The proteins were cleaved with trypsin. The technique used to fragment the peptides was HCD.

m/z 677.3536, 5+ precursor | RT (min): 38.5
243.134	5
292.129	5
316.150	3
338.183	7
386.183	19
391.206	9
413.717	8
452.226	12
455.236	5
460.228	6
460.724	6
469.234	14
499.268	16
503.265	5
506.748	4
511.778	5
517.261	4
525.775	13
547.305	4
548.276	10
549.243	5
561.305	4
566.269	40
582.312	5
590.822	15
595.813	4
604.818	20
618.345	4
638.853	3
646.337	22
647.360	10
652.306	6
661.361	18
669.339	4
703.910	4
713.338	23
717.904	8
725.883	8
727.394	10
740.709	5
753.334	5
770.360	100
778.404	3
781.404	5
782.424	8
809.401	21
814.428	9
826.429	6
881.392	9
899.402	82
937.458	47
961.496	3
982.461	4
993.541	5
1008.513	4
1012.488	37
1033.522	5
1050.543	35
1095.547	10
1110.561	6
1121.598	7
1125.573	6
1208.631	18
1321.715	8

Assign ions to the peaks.
243.134: internal-LE, 292.129: internal-YQ, 316.150: internal-SDL, 338.183: y2, 386.183: b3, 452.226: y3, 460.228: b7-18^2, 460.724: b7-17^2, 469.234: b7^2, 499.268: b4, 506.748: y8^2, 517.261: b8-17^2, 525.775: b8^2, 549.243: y4-17, 561.305: y14^3, 566.269: y4, 582.312: b9^2, 618.345: a5, 646.337: b5, 713.338: y5, 740.709: y20^3, 753.334: y6-17, 770.360: y6, 778.404: y21^3, 781.404: a6, 809.401: b6, 881.392: y7-18, 899.402: y7, 937.458: b7, 1012.488: y8, 1033.522: b8-17, 1050.543: b8, 1110.561: y20^2, 1125.573: y9

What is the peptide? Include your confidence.
TFHIFYQLLSGAGEHLKSDLLLEGFNNYR
Confidence in the match: secure
Alternative assignments: none

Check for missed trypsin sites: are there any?
1, after K17.

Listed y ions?
y2, y3, y4, y5, y6, y7, y8, y9, y14, y20 and y21.

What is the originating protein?
Myosin-10 (MYH10, P35580), residues 280 to 308.

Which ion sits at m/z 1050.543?
Ion: b8. m/z: 1050.543. Corresponds to the first 8 residues (TFHIFYQL), charge 1+.